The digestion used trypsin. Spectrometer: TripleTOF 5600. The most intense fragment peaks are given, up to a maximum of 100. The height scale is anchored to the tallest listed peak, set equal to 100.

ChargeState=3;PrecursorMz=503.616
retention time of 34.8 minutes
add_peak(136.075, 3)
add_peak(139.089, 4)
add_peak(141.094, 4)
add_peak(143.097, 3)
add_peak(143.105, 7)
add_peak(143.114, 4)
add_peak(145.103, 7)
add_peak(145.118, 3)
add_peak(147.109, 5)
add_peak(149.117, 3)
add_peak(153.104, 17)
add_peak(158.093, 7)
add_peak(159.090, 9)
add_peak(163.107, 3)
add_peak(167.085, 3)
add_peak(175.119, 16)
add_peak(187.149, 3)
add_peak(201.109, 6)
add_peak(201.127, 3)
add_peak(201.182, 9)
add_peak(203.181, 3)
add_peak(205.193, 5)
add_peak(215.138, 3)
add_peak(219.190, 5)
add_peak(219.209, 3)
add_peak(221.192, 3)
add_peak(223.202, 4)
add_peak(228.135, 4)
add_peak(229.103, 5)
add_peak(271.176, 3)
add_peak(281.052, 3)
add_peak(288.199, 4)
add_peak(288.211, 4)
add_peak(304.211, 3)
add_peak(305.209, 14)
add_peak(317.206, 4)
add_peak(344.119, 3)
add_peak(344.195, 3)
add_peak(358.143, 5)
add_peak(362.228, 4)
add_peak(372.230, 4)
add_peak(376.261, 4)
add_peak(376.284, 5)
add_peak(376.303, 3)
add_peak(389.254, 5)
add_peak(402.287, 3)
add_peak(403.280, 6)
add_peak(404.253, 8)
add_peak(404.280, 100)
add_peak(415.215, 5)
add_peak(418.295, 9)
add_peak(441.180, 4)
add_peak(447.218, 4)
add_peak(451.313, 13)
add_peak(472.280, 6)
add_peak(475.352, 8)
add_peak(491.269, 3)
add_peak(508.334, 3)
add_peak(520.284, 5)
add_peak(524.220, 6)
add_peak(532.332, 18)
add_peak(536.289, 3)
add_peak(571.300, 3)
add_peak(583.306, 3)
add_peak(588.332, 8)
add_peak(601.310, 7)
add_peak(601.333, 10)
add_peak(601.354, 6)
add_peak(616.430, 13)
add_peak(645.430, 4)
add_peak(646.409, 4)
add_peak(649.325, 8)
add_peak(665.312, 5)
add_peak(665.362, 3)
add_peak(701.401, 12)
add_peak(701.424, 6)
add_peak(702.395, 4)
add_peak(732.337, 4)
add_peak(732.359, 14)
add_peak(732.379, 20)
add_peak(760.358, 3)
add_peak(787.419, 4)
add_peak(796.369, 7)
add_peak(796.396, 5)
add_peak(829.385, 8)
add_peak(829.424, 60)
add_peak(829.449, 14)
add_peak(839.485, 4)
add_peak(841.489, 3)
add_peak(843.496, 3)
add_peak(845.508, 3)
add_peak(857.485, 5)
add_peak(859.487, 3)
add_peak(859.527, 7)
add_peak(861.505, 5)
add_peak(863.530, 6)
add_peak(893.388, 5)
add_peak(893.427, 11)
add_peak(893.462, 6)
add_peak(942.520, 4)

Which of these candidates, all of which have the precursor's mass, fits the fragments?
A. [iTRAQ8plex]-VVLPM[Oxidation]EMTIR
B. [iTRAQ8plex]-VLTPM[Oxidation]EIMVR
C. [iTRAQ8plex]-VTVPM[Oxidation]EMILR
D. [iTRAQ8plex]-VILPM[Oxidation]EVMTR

A; [iTRAQ8plex]-VVLPM[Oxidation]EMTIR. Matching the b and y ions to the spectrum gives 10 for A, 2 for B, 4 for C and 2 for D.

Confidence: strong
Next best: [iTRAQ8plex]-VVLPMEM[Oxidation]TIR (very weak)
Interpreted peaks for the first candidate: 158.09 y1-NH3+ | 175.12 y1+ | 271.18 y2-NH3+ | 288.20 y2+ | 305.21 intact tag | 372.23 y3-NH3+ | 376.28 a1+ | 389.25 y3+ | 404.28 b1+ | 415.22 y7-CH4SO++ | 447.22 y7++ | 475.35 a2+ | 520.28 y4+ | 616.43 b3+ | 649.33 y5+ | 796.37 y6+ | 829.42 y7-CH4SO+ | 893.43 y7+